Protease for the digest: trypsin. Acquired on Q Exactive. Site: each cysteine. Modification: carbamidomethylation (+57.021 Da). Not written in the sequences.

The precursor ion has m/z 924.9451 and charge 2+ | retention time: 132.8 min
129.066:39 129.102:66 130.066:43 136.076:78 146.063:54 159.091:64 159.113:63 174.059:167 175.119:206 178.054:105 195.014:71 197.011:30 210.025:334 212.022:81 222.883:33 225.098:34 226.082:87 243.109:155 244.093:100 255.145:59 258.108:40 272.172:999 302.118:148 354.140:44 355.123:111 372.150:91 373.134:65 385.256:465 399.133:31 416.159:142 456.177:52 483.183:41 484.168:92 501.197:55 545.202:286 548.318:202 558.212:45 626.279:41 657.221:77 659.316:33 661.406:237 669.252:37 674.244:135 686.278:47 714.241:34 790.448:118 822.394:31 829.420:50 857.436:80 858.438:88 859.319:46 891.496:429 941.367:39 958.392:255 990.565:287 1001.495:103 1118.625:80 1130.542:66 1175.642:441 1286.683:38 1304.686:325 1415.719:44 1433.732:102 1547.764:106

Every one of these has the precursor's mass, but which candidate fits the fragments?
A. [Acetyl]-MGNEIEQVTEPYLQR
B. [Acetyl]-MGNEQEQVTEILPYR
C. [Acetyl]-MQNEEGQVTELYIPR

Option C.

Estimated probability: 99%
Fragment assignments:
- Y immonium, 136.076
- a1, 146.063
- b1, 174.059
- y1, 175.119
- int NE-H2O, 226.082
- int QN, 243.109
- int NE, 244.093
- y2-NH3, 255.145
- y2, 272.172
- b2, 302.118
- int QNE-H2O, 354.140
- int NEE-H2O, 355.123
- int QNE, 372.150
- int NEE, 373.134
- y3, 385.256
- b3-NH3, 399.133
- b3, 416.159
- int QNEE, 501.197
- b4, 545.202
- y4, 548.318
- b5-NH3, 657.221
- y5, 661.406
- b5, 674.244
- b6-NH3, 714.241
- y6, 790.448
- y14-H2O(2+), 829.420
- b7, 859.319
- y7, 891.496
- b8-NH3, 941.367
- b8, 958.392
- y8, 990.565
- y9, 1118.625
- y10, 1175.642
- y11-H2O, 1286.683
- y11, 1304.686
- y12-H2O, 1415.719
- y12, 1433.732
- y13, 1547.764